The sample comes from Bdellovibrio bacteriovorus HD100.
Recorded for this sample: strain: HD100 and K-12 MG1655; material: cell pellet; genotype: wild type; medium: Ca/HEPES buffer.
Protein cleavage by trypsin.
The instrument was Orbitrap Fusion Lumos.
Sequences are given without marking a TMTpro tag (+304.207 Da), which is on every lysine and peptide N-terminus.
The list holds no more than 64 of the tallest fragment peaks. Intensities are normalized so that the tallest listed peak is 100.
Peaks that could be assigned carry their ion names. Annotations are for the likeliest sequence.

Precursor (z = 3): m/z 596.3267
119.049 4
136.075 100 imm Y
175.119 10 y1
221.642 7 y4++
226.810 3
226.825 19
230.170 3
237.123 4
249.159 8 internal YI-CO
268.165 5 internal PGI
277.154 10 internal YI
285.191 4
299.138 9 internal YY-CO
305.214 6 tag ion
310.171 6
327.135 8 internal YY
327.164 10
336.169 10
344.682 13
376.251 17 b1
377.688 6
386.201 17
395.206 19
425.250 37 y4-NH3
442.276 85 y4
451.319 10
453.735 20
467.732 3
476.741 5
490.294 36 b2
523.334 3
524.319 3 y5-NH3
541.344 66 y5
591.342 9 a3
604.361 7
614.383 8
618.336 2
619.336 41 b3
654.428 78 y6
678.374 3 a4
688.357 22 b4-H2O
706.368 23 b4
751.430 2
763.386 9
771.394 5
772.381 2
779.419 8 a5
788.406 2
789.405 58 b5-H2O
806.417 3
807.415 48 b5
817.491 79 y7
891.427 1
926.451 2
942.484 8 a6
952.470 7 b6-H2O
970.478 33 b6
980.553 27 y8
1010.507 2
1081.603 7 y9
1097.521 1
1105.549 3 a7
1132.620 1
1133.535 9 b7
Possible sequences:
1. ANESTYYIVPGIR: very strong, 99%
Formula: C75[13C]7H128N18[15N]2O24 | Calculated monoisotopic mass: 1785.9586 Da | Precursor mass error: -0.2 ppm | Intensity explained: 81% | Bonds covered: 10 of 12 | Protein match: Transporter (Bd0260, Q6MR39) | Protein's organism: Bdellovibrio bacteriovorus | Neutral mass: 1785.958 Da | Order not fixed by the main ion series: P10-I12